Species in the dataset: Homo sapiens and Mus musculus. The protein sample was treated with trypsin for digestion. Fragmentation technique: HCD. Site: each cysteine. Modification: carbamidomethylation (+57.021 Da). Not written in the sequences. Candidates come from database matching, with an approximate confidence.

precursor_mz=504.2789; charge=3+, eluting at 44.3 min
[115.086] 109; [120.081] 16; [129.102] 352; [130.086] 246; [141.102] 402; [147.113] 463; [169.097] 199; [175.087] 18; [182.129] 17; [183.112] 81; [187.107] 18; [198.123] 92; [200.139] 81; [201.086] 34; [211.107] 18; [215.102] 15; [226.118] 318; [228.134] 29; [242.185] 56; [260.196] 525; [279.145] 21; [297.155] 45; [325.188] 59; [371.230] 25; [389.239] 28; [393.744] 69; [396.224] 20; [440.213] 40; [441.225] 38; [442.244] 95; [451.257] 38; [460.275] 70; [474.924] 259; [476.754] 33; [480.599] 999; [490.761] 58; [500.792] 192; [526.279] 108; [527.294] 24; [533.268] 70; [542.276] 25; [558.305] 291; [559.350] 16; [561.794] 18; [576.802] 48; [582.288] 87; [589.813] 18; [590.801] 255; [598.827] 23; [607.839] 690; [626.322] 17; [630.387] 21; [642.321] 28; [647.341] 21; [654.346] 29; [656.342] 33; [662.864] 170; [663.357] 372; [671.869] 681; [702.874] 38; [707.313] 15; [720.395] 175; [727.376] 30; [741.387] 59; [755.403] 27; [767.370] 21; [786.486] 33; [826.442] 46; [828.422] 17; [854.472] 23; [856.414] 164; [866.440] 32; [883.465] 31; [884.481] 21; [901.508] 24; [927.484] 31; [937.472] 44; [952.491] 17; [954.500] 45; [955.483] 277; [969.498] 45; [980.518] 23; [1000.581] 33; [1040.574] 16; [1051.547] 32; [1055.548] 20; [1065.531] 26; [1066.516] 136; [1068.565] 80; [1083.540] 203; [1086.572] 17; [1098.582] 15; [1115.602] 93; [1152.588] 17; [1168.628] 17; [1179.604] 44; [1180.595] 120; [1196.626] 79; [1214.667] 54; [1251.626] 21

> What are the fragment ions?
147.113 [y1]; 260.196 [y2]; 389.239 [y3]; 460.275 [y4]; 630.387 [y6]; 786.486 [y7]; 393.744 [y7^2]; 901.508 [y8]; 451.257 [y8^2]; 1000.581 [y9]; 500.792 [y9^2]; 1115.602 [y10]; 558.305 [y10^2]; 1214.667 [y11]; 607.839 [y11^2]; 671.869 [y12^2]; 720.395 [y13^2]; 480.599 [y13^3]; 169.097 [b2]; 297.155 [b3]; 396.224 [b4]; 441.225 [b8^2]; 952.491 [b9]; 1051.547 [b10]; 526.279 [b10^2]; 561.794 [b11^2]; 1251.626 [b12]; 626.322 [b12^2]; 129.102 [y1-H2O]; 130.086 [y1-NH3]; 242.185 [y2-H2O]; 371.230 [y3-H2O]; 884.481 [y8-NH3]; 1098.582 [y10-NH3]; 662.864 [y12-H2O^2]; 663.357 [y12-NH3^2]; 279.145 [b3-H2O]; 141.102 [a2]; 187.107 [internal-VD-CO]; 198.123 [internal-PQ-CO]; 200.139 [internal-QV-CO]; 201.086 [internal-AE]; 215.102 [internal-VD]; 226.118 [internal-PQ]; 228.134 [internal-QV]; 325.188 [internal-PQV]; 440.213 [internal-PQVD]

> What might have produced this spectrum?
APQVDVDRAVAELK
Reliability: 99%
Competing matches: nothing close